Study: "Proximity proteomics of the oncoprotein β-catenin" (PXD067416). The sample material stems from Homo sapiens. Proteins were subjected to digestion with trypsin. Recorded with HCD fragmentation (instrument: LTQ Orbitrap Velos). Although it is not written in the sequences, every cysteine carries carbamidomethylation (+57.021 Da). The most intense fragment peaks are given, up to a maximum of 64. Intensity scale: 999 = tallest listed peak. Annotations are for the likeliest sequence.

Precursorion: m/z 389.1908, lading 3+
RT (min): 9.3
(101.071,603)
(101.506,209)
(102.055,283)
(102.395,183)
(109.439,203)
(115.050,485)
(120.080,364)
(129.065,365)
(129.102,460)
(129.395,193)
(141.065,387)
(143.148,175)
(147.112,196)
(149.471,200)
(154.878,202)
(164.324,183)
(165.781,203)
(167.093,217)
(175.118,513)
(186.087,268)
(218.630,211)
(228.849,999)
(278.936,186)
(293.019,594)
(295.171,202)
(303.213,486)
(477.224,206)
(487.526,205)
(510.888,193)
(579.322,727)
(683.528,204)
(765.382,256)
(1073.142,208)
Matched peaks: {"y1 +R": 175.118, "y2 +K": 303.213, "y4 +FE": 579.322, "y6 +GE": 765.382, "b2 +GG": 115.050, "b3 +A": 186.087, "imm Q": 101.071, "imm E": 102.055, "imm F": 120.080}
Proposed sequence: GGAQSGEFEKR (0.99)
Elemental formula: C48H76N16O18 | Theoretical neutral mass: 1164.5523 Da | Error: -1.5 ppm | Bond coverage: 6 of 10 | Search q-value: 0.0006 | Protein's organism: Homo sapiens | Measured neutral mass: 1164.551 Da